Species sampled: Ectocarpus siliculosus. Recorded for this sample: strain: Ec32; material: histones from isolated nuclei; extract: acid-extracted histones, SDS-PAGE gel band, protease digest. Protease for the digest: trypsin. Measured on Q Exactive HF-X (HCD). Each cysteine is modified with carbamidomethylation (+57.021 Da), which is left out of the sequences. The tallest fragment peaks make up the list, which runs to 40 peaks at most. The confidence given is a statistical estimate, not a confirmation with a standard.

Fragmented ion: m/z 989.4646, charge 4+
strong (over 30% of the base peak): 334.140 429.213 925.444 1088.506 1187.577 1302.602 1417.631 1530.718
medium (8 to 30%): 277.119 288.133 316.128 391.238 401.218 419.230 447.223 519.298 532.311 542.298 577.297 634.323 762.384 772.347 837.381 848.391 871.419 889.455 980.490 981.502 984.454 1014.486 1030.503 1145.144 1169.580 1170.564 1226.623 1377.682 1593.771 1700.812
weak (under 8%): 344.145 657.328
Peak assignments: nothing assigned
First choice: IEDIGAGDQGIMFGYATDETDSLM(+15.99)PLSHELSTQIGAR [35%] / IEDIGAGDQGIM(+15.99)FGYATDETDSLMPLSHELSTQIGAR [25%]
The peaks do not settle the modification site.
Neutral mass: 3953.829 Da
Probably mixed in: EFGLLDDVYYQDQMLK/2 at m/z 988.97, with 277.12 -> b2, 334.14 -> b3, 391.24 -> y3, 447.22 -> b4, 519.30 -> y4, 634.32 -> y5, 762.38 -> y6, 925.44 -> y7, 1088.51 -> y8, 1187.58 -> y9, 1302.60 -> y10, 1417.63 -> y11, 1530.72 -> y12, 1700.81 -> y14